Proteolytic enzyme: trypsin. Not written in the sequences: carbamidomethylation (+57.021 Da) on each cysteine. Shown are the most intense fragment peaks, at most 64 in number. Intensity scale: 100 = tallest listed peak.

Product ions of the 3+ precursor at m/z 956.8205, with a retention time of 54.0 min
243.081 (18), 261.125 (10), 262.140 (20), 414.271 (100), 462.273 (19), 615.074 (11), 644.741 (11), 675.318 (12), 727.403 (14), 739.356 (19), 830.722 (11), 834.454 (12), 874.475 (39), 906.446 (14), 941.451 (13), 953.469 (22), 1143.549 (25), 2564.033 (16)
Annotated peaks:
mz,ion
414.271,y4
727.403,y7
874.475,y8
739.356,b8
1143.549,b12
941.451,b19(2+)
675.318,b14-H2O(2+)
261.125,PY internal
Possible identities: {"APYGGGVHGALYHSQSVEAIFANQPGLK": "weak"}
Observed mass: 2867.440 Da